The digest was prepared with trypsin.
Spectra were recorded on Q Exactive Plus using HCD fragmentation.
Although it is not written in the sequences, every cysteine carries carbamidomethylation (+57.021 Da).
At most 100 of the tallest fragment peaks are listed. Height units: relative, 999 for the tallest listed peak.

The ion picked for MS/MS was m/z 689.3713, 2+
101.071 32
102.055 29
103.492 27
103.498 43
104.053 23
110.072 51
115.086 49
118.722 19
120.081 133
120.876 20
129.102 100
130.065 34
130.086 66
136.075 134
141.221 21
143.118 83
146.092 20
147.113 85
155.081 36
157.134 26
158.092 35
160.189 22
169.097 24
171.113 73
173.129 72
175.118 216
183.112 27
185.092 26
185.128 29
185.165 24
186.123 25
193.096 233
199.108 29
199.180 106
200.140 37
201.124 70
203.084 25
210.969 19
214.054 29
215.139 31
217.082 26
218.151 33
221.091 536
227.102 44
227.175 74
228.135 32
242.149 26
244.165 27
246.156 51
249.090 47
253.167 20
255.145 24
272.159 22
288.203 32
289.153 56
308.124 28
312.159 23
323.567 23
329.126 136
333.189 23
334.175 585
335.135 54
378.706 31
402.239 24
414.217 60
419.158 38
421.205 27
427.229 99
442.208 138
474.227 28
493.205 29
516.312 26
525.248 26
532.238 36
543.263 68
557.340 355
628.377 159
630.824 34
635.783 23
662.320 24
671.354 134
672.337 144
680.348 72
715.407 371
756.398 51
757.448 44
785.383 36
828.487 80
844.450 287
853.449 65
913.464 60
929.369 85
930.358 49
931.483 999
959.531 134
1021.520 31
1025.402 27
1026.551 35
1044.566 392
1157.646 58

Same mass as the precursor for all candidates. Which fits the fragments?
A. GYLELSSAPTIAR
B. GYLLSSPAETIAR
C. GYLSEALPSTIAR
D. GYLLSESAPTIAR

D, i.e. GYLLSESAPTIAR.

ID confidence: 99%
Interpreted peaks: 102.055 = imm E, 136.075 = imm Y, 157.134 = internal IA-CO, 158.092 = y1-NH3, 169.097 = internal AP, 171.113 = internal PT-CO, 173.129 = internal LS-CO, 175.118 = y1, 183.112 = internal LS-H2O, 185.128 = internal IA, 193.096 = a2, 199.108 = internal PT, 199.180 = internal LL-CO, 201.124 = internal LS, 203.084 = b2-H2O, 215.139 = internal TI, 217.082 = internal SE, 221.091 = b2, 227.175 = internal LL, 246.156 = y2, 334.175 = b3, 414.217 = y8-NH3 2+, 557.340 = y5, 628.377 = y6, 715.407 = y7, 844.450 = y8, 913.464 = y9-H2O, 931.483 = y9, 1026.551 = y10-H2O, 1044.566 = y10, 1157.646 = y11